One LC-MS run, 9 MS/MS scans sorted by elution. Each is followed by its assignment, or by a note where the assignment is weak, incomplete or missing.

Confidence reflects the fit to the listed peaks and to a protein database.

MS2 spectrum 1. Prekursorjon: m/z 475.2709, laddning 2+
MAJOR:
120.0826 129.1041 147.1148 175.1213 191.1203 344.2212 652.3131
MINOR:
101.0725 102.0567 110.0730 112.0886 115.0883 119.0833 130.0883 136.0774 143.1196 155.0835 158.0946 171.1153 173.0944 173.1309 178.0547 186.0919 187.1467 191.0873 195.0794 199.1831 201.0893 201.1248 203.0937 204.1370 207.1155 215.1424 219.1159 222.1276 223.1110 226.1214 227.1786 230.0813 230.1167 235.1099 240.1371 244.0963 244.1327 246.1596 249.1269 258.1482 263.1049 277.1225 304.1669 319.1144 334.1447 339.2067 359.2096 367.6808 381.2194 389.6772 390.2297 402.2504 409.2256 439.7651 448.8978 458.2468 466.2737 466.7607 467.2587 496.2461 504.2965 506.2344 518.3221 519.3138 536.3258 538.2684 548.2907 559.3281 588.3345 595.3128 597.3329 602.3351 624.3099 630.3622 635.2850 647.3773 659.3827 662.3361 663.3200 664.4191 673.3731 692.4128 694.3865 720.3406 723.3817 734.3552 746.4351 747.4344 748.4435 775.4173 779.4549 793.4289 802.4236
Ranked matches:
  RLYDNIR: 75%
What each peak is: 175.12 [y1]; 136.08 [imm Y]; 467.26 [precursor-NH3(2+) M+1]; 466.76 [precursor-NH3(2+)]; 402.25 [y3]; 548.29 [b4]; 662.34 [b5]; 793.43 [y6]; 112.09 [imm R-NH3]; 158.09 [y1-NH3]; 775.42 [b6]; 663.32 [y5-NH3]

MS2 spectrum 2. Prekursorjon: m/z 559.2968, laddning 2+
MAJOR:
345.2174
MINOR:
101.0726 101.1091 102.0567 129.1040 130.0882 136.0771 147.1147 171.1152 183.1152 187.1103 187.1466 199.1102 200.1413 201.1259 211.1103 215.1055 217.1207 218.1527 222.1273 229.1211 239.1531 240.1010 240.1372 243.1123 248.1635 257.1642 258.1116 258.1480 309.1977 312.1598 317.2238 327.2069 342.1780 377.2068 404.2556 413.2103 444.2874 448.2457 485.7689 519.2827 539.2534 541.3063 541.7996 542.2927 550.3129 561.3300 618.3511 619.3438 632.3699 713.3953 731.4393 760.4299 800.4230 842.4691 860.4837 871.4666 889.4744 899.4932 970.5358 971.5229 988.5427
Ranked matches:
  EVEQALATEK: 99%
Theoretical neutral mass: 1116.5663 Da | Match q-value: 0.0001
What each peak is: 129.10 [y1-H2O]; 147.11 [y1]; 201.13 [a2]; 988.54 [y9]; 632.37 [y6]; 130.09 [y1-NH3]; 971.52 [y9-NH3]; 448.25 [y4]; 889.47 [y8]; 561.33 [y5]; 377.21 [y3]; 258.15 [y2-H2O]; 101.07 [imm Q]; 970.54 [y9-H2O]; 102.06 [a1]; 485.77 [y9-H2O(2+)]; 211.11 [b2-H2O]; 760.43 [y7]; 871.47 [y8-H2O]; 101.11 [imm K]; 229.12 [b2]; 539.25 [b5-H2O]

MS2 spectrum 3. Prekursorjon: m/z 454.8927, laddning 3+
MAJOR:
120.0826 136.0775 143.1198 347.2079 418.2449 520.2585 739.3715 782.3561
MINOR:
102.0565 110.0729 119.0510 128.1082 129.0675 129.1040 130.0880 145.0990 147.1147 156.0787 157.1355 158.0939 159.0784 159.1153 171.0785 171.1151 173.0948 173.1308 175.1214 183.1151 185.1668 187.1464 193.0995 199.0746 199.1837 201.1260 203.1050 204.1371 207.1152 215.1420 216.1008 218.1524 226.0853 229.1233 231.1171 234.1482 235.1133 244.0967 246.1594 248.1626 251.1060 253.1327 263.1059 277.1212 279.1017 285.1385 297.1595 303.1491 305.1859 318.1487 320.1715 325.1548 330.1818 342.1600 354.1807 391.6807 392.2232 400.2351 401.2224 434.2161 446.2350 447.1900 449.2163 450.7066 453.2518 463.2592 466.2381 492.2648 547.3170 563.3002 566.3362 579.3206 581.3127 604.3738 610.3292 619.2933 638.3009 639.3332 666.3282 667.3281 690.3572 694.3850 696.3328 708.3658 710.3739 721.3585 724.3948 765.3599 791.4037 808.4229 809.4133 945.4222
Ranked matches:
  YREAFDYATAR: 99%
Theoretical neutral mass: 1361.6364 Da | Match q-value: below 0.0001
What each peak is: 136.08 [imm Y]; 418.24 [y4]; 782.36 [b6]; 347.21 [y3]; 120.08 [imm F]; 520.26 [b4]; 581.31 [y5]; 175.12 [y1]; 320.17 [b2]; 667.33 [b5]; 145.10 [int. AT-CO]; 251.11 [int. DY-CO]; 246.16 [y2]; 696.33 [y6]; 400.24 [y4-H2O]; 945.42 [b7]; 449.22 [b3]; 639.33 [a5]; 492.26 [a4]; 263.11 [int. FD]; 173.09 [int. AT]; 303.15 [b2-NH3]; 158.09 [y1-NH3]; 102.06 [imm E]; 563.30 [y5-H2O]; 330.18 [y3-NH3]; 391.68 [b6(2+)]; 401.22 [y4-NH3]; 279.10 [int. DY]

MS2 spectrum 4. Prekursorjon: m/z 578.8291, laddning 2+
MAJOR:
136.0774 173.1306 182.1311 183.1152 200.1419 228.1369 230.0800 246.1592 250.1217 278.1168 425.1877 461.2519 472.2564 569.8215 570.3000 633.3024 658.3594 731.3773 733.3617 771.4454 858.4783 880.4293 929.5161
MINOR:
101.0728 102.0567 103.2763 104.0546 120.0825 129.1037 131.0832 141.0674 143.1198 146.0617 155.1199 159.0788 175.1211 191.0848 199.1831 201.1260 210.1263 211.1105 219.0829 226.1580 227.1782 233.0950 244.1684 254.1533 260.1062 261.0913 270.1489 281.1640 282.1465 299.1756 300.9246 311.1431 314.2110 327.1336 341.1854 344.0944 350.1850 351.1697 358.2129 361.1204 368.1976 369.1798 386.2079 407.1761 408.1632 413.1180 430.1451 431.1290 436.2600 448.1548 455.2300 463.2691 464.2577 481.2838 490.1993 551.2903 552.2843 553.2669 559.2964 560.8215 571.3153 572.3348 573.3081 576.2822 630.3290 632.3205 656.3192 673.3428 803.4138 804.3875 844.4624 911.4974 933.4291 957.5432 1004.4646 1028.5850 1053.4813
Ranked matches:
  QVASISVPEAR: 99%
Theoretical neutral mass: 1155.6248 Da | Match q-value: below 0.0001
What each peak is: 658.36 [y6]; 929.52 [y9]; 200.14 [a2]; 472.26 [y4]; 569.82 [precursor-H2O(2+)]; 858.48 [y8]; 183.12 [int. SI-H2O]; 228.14 [b2]; 246.16 [y2]; 173.13 [int. SI-CO]; 771.45 [y7]; 201.13 [int. SI]; 210.13 [b2-H2O]; 369.18 [b4-NH3]; 281.16 [b3-H2O]; 358.21 [a4]; 175.12 [y1]; 282.15 [b3-NH3]; 455.23 [y4-NH3]; 368.20 [b4-H2O]; 299.18 [b3]; 102.06 [imm E]; 211.11 [b2-NH3]; 131.08 [int. AS-CO]; 101.07 [a1]; 481.28 [b5-H2O]; 159.08 [int. AS]; 1028.59 [y10]; 911.50 [b9]; 386.21 [b4]; 141.07 [int. AS-H2O]

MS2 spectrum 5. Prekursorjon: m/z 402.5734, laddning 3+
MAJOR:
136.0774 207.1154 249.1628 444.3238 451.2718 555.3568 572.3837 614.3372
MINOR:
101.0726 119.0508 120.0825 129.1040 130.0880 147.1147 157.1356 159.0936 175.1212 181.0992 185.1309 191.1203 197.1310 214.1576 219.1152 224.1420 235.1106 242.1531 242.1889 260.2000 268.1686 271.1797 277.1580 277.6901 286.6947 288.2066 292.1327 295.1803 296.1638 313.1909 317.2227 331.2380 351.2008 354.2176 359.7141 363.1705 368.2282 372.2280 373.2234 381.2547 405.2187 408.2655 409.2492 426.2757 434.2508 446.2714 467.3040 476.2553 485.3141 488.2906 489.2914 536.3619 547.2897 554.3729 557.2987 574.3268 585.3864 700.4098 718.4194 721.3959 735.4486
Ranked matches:
  KAATLFQEGLK: 90%
Theoretical neutral mass: 1204.6816 Da | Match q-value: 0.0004
What each peak is: 147.11 [y1]; 260.20 [y2]; 120.08 [imm F]; 101.07 [imm Q]; 129.10 [y1-H2O]; 130.09 [y1-NH3]; 485.31 [b5]; 557.30 [y5-NH3]; 242.19 [y2-H2O]; 354.22 [b4-H2O]; 271.18 [b3]; 574.33 [y5]; 446.27 [y4]; 317.22 [y3]; 372.23 [b4]; 467.30 [b5-H2O]; 721.40 [y6]

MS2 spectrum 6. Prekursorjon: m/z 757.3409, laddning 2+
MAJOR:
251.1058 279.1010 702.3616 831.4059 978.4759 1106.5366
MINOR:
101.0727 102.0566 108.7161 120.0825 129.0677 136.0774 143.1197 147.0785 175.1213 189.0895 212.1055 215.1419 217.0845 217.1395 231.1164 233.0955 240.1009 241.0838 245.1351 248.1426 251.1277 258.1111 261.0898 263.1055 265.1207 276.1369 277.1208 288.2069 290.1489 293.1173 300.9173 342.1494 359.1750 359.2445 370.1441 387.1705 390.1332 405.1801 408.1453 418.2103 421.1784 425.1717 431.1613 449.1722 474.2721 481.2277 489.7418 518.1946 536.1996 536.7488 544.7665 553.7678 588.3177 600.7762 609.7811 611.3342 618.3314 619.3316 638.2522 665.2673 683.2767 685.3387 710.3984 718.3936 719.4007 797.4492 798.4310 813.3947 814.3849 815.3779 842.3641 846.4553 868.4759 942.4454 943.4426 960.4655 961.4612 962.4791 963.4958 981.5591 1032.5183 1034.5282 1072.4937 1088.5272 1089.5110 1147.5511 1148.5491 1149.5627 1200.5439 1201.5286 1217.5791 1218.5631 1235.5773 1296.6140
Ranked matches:
  DYEQFENNDALR: 99%
Theoretical neutral mass: 1512.6481 Da | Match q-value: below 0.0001
What each peak is: 251.11 [a2]; 978.48 [y8]; 831.41 [y7]; 279.10 [b2]; 702.36 [y6]; 1106.54 [y9]; 408.15 [b3]; 240.10 [int. EQ-H2O]; 175.12 [y1]; 359.24 [y3]; 258.11 [int. EQ]; 120.08 [imm F]; 588.32 [y5]; 1089.51 [y9-NH3]; 1235.58 [y10]; 544.77 [y9-H2O(2+)]; 136.08 [imm Y]; 474.27 [y4]; 288.21 [y2]; 102.06 [imm E]; 814.38 [y7-NH3]; 813.39 [y7-H2O]; 387.17 [int. EQF-H2O]; 101.07 [imm Q]; 1088.53 [y9-H2O]; 683.28 [b5]; 1218.56 [y10-NH3]; 277.12 [int. FE]; 1217.58 [y10-H2O]; 685.34 [y6-NH3]; 293.12 [int. YE]; 390.13 [b3-H2O]; 261.09 [b2-H2O]; 248.14 [int. QF-CO]; 276.14 [int. QF]; 421.18 [int. YEQ]; 489.74 [y8(2+)]; 481.23 [y8-NH3(2+)]; 405.18 [int. EQF]; 518.19 [b4-H2O]; 960.47 [y8-H2O]; 265.12 [int. YE-CO]; 553.77 [y9(2+)]; 665.27 [b5-H2O]; 609.78 [y10-NH3(2+)]

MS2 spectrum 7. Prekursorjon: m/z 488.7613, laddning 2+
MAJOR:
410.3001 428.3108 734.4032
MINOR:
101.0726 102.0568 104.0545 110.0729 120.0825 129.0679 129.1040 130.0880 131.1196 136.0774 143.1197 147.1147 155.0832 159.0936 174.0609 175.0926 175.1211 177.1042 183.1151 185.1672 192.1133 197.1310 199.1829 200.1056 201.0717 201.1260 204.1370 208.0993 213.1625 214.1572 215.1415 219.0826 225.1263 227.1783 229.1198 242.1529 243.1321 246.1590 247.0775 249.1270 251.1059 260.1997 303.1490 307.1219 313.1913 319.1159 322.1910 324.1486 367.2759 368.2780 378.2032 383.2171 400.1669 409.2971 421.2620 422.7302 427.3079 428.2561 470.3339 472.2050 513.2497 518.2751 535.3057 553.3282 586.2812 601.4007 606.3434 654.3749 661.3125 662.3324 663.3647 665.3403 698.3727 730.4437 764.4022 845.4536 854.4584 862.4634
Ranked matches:
  MDEIEVIK: 90%
Theoretical neutral mass: 975.4947 Da | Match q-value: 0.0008
What each peak is: 104.05 [imm M]; 147.11 [y1]; 129.10 [y1-H2O]; 130.09 [y1-NH3]; 260.20 [y2]; 730.44 [y6]; 247.08 [b2]; 219.08 [a2]; 102.06 [imm E]; 601.40 [y5]

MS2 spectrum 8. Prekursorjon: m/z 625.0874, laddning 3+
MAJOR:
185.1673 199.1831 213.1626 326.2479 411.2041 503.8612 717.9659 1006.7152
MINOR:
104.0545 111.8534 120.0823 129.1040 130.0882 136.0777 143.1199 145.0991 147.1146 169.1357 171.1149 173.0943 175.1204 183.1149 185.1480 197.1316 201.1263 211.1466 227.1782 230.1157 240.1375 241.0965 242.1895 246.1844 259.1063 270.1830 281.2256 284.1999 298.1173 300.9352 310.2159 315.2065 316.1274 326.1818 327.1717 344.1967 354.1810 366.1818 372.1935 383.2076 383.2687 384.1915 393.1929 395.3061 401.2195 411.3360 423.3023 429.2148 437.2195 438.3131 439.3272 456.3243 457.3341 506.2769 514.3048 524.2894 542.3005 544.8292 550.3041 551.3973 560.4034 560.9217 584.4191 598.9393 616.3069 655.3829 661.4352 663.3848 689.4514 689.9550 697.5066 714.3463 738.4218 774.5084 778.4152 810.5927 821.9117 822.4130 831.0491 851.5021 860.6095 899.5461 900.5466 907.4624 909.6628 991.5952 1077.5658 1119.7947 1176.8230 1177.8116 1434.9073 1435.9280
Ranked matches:
  IVIIGGGSGLPVIIKPLVK: 99%
Theoretical neutral mass: 1872.2176 Da | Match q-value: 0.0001
What each peak is: 213.16 [b2]; 1006.72 [y9]; 185.17 [a2]; 326.25 [b3]; 199.18 [int. II-CO]; 717.97 [y15(2+)]; 503.86 [y9(2+)]; 456.32 [y4]; 774.51 [y16(2+)]; 810.59 [y7]; 227.18 [int. II]; 584.42 [y5]; 310.22 [int. LPV]; 697.51 [y6]; 147.11 [y1]; 831.05 [y17(2+)]; 197.13 [int. PV]; 551.40 [int. PVIIK]; 423.30 [int. LPVI]; 129.10 [y1-H2O]; 169.14 [int. PV-CO]; 143.12 [int. IG-CO]; 689.96 [y14(2+) M+1]; 689.45 [y14(2+)]; 909.66 [y8]; 1176.82 [y11]; 171.11 [int. IG]; 130.09 [y1-NH3]; 383.27 [int. VIIG]; 284.20 [y5-NH3(2+)]; 246.18 [y2]; 259.11 [int. GGGS]; 438.31 [y4-H2O]; 1119.79 [y10]; 560.40 [y10(2+)]; 242.19 [int. IK]; 211.15 [int. LP]

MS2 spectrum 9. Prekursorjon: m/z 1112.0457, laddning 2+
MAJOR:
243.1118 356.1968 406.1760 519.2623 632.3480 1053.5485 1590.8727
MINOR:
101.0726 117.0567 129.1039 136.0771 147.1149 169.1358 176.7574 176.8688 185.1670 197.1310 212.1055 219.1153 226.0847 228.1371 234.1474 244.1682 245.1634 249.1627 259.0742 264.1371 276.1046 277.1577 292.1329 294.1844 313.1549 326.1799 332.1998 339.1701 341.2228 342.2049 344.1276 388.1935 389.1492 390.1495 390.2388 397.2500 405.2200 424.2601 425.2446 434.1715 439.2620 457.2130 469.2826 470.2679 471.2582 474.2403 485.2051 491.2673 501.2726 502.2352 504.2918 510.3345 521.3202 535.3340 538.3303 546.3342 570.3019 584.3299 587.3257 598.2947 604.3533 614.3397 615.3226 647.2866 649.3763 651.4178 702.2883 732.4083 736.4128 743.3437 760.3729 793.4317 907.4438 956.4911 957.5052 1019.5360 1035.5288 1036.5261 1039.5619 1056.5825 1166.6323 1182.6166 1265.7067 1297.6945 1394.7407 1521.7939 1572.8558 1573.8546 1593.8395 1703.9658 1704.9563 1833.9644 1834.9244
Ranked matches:
  M[+15.9949]QNPNTPEIYTWWAQISK: 90%
Theoretical neutral mass: 2222.0466 Da | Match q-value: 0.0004
What each peak is: 390.15 [b3]; 276.10 [b2]; 101.07 [imm Q]; 1521.79 [y12]; 732.41 [y6]; 136.08 [imm Y]; 259.07 [b2-NH3]; 1833.96 [y15]; 546.33 [y5]; 212.11 [b2-CH4SO]; 1182.62 [y9]; 1019.54 [y8]; 702.29 [b6]; 147.11 [y1]; 234.15 [y2]; 129.10 [y1-H2O]
Probably mixed in: LNQYLPVEVIPYGSNQLFK [z=2] - 228.14 [b2]; 294.18 [y2]; 356.20 [b3]; 519.26 [b4]; 535.33 [y4]; 632.35 [b5]; 649.38 [y5]; 736.41 [y6]; 793.43 [y7]; 956.49 [y8]; 1053.55 [y9]; 1056.58 [b9]; 1166.63 [y10]; 1265.71 [y11]; 1394.74 [y12]; 1573.85 [b14]; 1590.87 [y14]; 1703.97 [y15]

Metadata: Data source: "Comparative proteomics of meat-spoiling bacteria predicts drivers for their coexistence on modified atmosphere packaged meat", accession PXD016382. Sample details: material: bacterial cells; medium: meat simulation medium; time: exponential growth phase. Enzymatic digestion was performed using trypsin. Acquisition: HCD on Q Exactive HF-X.